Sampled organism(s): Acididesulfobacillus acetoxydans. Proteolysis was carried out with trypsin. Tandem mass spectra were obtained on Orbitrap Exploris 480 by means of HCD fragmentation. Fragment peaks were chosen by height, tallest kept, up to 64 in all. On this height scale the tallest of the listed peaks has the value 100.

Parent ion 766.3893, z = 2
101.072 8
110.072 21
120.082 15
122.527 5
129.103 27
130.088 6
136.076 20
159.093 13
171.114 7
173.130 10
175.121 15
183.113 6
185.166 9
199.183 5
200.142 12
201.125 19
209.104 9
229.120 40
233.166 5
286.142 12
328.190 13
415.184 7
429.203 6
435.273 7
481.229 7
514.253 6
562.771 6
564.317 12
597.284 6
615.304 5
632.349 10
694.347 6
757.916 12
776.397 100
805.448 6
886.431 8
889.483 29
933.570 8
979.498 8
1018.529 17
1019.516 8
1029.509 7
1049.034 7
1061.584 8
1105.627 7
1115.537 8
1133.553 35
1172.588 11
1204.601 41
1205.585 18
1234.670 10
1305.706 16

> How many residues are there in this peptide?
13 amino acid residues.

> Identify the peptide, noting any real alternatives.
LDVADELPDEFIR (very high)

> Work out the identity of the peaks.
y1 = 175.121 | y3 = 435.273 | y4 = 564.317 | y6 = 776.397 | y7 = 889.483 | y8 = 1018.529 | y9 = 1133.553 | y10 = 1204.601 | b2 = 229.120 | b3 = 328.190 | b5 = 514.253 | y9-18 = 1115.537 | a2 = 201.125 | int VA = 171.114 | int DVA = 286.142 | int VADE = 415.184 | int ADEL = 429.203 | imm(F) = 120.082

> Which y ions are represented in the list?
y1, y3, y4, y6, y7, y8, y9 and y10.

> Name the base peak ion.
m/z 776.397 corresponds to y6, i.e. the last 6 residues (PDEFIR), charge 1+.

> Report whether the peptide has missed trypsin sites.
No missed sites.

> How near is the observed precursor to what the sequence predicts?
The m/z calculates to 766.3856, so the error is +4.9 ppm.